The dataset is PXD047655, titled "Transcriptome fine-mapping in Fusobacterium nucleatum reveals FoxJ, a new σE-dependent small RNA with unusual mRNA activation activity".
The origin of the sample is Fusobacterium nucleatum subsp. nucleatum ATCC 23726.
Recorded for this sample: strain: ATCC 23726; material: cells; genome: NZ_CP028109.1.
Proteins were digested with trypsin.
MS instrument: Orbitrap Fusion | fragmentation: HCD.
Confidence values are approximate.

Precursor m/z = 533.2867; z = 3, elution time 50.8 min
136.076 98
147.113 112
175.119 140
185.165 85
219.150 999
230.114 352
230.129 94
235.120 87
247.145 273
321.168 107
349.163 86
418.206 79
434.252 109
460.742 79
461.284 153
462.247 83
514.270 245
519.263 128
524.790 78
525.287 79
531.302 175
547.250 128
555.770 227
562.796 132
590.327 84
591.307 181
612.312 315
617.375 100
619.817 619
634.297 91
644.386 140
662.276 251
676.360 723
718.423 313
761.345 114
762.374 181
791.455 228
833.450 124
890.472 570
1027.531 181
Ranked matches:
- FVIGGPHGDTGVTGRK [secure, 99%]
Modifications: none | Calculated monoisotopic mass: 1596.8372 Da | Precursor mass error: +0.6 ppm | Matched intensity: 59% | Cleavages seen: 11 of 15 | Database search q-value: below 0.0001 | From protein: S-adenosylmethionine synthase (metK, Q8RGE5) | Location: 227-242 | Species: Fusobacterium nucleatum | Observed mass: 1596.838 Da | Residues whose order the peaks leave open: F1-V2, I3-G4, G11-V12, G14-R15
Ion assignments:
- a2+, 219.15
- y14++, 676.36
- b13++, 619.82
- y9+, 890.47
- y7+, 718.42
- b2+, 247.15
- y10++, 514.27
- y10+, 1027.53
- y12++, 591.31
- y4+, 461.28
- y11++, 562.80
- y8+, 833.45
- y1+, 147.11
- y6+, 617.38
- internal-PH, 235.12
- internal-GGPH, 349.16